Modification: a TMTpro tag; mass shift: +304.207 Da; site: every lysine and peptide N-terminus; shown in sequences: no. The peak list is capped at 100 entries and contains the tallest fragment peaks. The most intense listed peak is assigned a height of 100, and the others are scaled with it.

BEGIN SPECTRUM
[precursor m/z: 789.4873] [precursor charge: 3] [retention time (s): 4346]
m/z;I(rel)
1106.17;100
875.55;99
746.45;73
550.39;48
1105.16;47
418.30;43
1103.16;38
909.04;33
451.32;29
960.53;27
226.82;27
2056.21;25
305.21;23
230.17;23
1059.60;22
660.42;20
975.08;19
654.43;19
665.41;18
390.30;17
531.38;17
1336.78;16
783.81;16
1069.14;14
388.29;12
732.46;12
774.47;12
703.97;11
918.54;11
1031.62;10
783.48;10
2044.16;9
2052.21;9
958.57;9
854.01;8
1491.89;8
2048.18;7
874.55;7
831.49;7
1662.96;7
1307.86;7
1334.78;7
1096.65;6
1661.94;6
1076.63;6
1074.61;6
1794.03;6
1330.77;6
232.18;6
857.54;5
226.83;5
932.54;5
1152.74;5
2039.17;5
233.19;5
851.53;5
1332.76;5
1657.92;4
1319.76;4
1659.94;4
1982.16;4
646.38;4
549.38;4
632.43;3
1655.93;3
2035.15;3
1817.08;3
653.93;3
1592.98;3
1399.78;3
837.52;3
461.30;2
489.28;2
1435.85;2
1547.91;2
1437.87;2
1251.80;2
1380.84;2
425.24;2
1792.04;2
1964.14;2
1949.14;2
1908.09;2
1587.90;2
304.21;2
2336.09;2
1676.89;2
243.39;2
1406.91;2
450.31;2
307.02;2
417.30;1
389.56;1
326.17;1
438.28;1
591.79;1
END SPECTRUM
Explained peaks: 305.21 [tag ion]; 326.17 [int. PLD]; 390.30 [a1]; 418.30 [b1]; 425.24 [int. PLDV]; 438.28 [y5^2]; 451.32 [y1]; 531.38 [b2]; 550.39 [y2]; 632.43 [a3]; 654.43 [y6^2]; 660.42 [b3]; 665.41 [y3]; 703.97 [y7^2]; 746.45 [b8^2]; 774.47 [b4]; 783.48 [precursor-H2O^3]; 783.81 [precursor-NH3^3]; 831.49 [b5]; 851.53 [b10^2]; 854.01 [y10^2]; 857.54 [y5-H2O]; 875.55 [y5]; 909.04 [b11^2]; 918.54 [y11^2]; 932.54 [a6]; 958.57 [b12^2]; 960.53 [b6]; 975.08 [y12^2]; 1059.60 [b7]; 1307.86 [y6]; 1491.89 [b8]; 1592.98 [y9]; 1949.14 [y12]
First choice: ILENGEVKPLDVK
Estimated confidence: 99%
Chemical formula: C89[13C]21H187N19[15N]6O30
Calculated monoisotopic mass: 2365.4402 Da
Error: -0.1 ppm
Explained intensity: 55%
Bonds covered: 11 of 12
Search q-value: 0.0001
Order not shown by the fragments: P9-L10

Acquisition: The proteins underwent trypsin digestion. Mass spectrometer used: Orbitrap Fusion Lumos.